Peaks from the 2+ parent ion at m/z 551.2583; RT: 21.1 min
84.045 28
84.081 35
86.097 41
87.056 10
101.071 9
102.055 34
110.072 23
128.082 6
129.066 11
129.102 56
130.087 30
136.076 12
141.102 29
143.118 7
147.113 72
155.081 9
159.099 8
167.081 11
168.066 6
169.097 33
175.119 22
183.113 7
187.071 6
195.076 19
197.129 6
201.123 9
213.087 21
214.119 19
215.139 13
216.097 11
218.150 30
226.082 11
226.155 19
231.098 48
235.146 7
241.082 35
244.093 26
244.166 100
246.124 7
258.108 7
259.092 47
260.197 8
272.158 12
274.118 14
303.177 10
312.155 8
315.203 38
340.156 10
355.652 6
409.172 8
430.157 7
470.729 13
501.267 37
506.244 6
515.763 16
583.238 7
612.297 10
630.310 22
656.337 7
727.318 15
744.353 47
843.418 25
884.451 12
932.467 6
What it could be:
1) EEVNEGEAPK (0.99)
Mods: none | Elemental formula: C45H72N12O20 | Precursor error: +3.1 ppm | From protein: Actin-related protein 4 (swsn-6, Q9N4N4) | Residues: 233-242 | Taxon: Caenorhabditis elegans | Neutral mass: 1100.502 Da | Stretches of unproven order: G6-E7
Ion assignments:
m/z 147.113: y1 +K
m/z 244.166: y2 +P
m/z 315.203: y3 +A
m/z 501.267: y5 +GE
m/z 630.310: y6 +E
m/z 744.353: y7 +N
m/z 843.418: y8 +V
m/z 259.092: b2 +EE
m/z 129.102: y1-18
m/z 130.087: y1-17
m/z 226.155: y2-18
m/z 612.297: y6-18
m/z 241.082: b2-18
m/z 583.238: b5-18
m/z 102.055: a1
m/z 231.098: a2
m/z 141.102: internal AP-28
m/z 169.097: internal AP
m/z 187.071: internal EG
m/z 214.119: internal VN
m/z 216.097: internal NE-28
m/z 226.082: internal NE-18
m/z 244.093: internal NE
m/z 258.108: internal GEA
m/z 430.157: internal NEGE
m/z 84.045: Imm-E-18
m/z 84.081: Imm-K-17
m/z 87.056: Imm-N

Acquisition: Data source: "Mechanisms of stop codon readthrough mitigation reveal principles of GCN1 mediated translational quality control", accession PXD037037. The study's record names Caenorhabditis elegans and Homo sapiens. Cleavage enzyme: trypsin. Acquisition details: instrument Q Exactive HF, fragmentation HCD.